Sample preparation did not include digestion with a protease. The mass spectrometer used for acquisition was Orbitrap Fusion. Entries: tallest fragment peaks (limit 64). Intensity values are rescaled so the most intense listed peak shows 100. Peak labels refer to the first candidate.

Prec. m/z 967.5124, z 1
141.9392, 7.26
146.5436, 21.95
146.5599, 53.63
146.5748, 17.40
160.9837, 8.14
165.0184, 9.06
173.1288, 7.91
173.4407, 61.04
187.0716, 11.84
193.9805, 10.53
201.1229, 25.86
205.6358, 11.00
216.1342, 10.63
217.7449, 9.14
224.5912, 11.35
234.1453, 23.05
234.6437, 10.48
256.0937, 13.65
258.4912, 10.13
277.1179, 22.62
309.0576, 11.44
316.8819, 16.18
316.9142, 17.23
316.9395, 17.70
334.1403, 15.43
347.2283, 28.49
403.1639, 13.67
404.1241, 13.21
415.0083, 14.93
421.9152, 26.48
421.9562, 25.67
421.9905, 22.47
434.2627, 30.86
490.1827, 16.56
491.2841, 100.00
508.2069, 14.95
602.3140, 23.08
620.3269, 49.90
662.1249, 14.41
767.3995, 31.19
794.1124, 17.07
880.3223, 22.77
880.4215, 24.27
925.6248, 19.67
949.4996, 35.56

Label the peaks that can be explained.
y2 +SK	234.15
y3 +L	347.23
y4 +S	434.26
y5 +G	491.28
y6 +E	620.33
y7 +F	767.40
b2 +SL	201.12
y2-18	216.13
y6-18	602.31
a2	173.13
precursor-18	949.50
internal-FEG	334.14

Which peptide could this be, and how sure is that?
{"SLFEGSLSK": 0.99}